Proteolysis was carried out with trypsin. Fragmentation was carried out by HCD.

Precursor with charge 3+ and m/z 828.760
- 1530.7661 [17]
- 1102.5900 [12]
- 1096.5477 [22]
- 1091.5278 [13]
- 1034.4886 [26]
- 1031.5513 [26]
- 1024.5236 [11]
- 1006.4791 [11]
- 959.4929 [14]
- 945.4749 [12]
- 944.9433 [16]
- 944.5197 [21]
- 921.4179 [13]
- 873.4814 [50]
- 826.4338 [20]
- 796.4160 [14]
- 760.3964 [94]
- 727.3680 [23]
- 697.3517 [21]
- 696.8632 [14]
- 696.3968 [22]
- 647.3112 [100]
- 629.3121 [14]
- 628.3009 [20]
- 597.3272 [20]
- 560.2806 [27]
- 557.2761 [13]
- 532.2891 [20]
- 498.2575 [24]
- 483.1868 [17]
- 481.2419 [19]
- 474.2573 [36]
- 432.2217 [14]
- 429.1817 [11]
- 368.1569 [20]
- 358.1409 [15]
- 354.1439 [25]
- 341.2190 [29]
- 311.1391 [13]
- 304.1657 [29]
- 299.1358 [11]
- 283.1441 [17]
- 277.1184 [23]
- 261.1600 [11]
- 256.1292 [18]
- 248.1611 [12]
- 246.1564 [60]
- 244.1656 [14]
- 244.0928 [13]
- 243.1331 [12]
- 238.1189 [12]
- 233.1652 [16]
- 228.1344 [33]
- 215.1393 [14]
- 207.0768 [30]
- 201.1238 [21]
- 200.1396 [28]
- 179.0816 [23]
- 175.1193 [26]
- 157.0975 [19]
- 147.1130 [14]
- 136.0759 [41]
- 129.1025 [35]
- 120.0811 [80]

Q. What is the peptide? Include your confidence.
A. (carb)-SPASIEVVKPMEAASAILSQADAR
P(correct): 99%
Other possibilities: nothing close

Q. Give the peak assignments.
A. 175.1193 (y1), 238.1189 (internal PAS-H2O), 246.1564 (y2), 256.1292 (internal PAS), 299.1358 (b3), 368.1569 (b4-H2O), 429.1817 (internal PMEA), 432.2217 (y4), 481.2419 (b5-H2O), 498.2575 (internal PASIE), 560.2806 (y5), 597.3272 (internal PASIEV), 628.3009 (b6), 647.3112 (y6), 727.3680 (b7), 760.3964 (y7), 826.4338 (b8), 873.4814 (y8), 944.5197 (y9), 1031.5513 (y10), 1102.5900 (y11), 1530.7661 (y15)